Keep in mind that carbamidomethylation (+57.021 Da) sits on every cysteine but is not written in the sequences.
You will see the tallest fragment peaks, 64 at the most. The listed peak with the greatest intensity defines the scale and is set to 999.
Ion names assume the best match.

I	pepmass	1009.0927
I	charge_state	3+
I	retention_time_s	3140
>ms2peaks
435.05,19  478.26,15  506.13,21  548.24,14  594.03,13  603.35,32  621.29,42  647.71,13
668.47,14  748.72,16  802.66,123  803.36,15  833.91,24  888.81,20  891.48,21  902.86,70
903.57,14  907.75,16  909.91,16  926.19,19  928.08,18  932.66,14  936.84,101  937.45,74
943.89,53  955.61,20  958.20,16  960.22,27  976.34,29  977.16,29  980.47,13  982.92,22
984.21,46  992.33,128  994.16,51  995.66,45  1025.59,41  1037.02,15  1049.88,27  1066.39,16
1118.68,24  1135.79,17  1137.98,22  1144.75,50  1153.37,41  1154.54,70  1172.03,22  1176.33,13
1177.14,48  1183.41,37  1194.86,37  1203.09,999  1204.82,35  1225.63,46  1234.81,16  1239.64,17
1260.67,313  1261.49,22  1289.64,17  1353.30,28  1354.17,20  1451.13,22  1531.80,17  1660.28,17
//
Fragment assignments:
* 506.13 = b4
* 603.35 = b5-H2O
* 621.29 = b5
* 802.66 = y13++ or y20+++
* 902.86 = y22+++
* 936.84 = y16++
* 992.33 = y17-H2O++ or y17-NH3++
* 1153.37 = b9
* 1183.41 = y10
* 1203.09 = y20++
* 1260.67 = y21++
Peptide matches: {"DFGWDPCFQPDGYEQTYAEMPKSEK": "90%"}
Mods: only the fixed ones
Formula: C135H185N31O45S2
Precursor error: -0.6 ppm
Share of listed intensity explained: 58%
Bonds covered: 5 of 24
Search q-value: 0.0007
Order taken from the database: D1-G3, P6-Q9, P10-Q15, T16-K25

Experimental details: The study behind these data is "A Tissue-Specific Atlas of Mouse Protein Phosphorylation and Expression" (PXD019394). Sample species: Mus musculus. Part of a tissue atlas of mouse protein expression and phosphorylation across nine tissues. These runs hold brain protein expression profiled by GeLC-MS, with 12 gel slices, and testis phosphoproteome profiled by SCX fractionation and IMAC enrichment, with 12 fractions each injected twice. The proteins were cleaved with trypsin. Fragmentation by CID; spectra measured on LTQ Orbitrap. Fragments were measured at unit resolution, so match them within 0.5 m/z.